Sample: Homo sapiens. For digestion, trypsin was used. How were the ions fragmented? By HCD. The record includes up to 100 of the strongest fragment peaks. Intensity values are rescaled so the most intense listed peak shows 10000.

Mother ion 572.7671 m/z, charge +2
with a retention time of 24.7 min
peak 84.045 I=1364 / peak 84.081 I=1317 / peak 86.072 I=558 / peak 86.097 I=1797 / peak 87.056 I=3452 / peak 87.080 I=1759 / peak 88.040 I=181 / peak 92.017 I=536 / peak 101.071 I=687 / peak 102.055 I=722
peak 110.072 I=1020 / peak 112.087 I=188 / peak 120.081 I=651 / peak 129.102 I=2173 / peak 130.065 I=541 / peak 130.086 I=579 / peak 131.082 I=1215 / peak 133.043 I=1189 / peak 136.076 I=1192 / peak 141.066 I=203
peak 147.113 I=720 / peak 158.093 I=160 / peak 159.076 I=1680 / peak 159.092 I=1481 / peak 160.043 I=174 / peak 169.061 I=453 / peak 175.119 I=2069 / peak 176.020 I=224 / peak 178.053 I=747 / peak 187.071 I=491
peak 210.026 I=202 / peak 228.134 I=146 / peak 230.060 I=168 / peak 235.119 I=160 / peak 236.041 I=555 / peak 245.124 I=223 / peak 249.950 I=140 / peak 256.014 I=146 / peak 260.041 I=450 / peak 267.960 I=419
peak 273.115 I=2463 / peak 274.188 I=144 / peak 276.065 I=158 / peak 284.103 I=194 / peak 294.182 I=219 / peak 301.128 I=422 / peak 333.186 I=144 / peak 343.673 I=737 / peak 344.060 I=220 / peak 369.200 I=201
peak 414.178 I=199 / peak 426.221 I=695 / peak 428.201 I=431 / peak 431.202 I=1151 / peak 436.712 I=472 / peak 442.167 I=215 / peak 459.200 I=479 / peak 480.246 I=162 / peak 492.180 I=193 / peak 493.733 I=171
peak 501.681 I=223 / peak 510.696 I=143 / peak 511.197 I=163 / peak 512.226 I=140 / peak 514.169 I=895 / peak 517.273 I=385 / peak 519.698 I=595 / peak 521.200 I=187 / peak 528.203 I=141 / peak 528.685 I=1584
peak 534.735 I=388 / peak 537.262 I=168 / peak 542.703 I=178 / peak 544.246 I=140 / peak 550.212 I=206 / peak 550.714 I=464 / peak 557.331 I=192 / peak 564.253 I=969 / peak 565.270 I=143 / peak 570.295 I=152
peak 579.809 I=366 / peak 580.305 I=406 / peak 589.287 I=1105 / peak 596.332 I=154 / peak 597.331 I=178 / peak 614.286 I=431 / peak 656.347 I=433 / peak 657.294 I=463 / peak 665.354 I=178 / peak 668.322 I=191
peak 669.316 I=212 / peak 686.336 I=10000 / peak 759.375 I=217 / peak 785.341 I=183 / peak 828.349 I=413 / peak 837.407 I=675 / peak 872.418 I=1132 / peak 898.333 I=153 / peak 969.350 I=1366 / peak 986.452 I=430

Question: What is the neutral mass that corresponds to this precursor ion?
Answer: 1143.520 Da, obtained as 2 × (m/z − 1.00728).

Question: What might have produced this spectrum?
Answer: {"SANWPYGH[+57.0215]R": "90%"}

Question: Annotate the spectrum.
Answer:
175.119	y1
369.200	y2
426.221	y3
589.287	y4
686.336	y5
343.673	y5^2
872.418	y6
436.712	y6^2
986.452	y7
493.733	y7^2
159.076	b2
273.115	b3
459.200	b4
158.093	y1-NH3
669.316	y5-NH3
428.201	y6-NH3^2
141.066	b2-H2O
442.167	b4-NH3
131.082	a2
245.124	a3
431.202	a4
564.253	p-NH3^2
301.128	int. NW
512.226	int. PYGH[+57.0215]
87.056	imm N
110.072	imm H
112.087	imm R-NH3
136.076	imm Y
159.092	imm W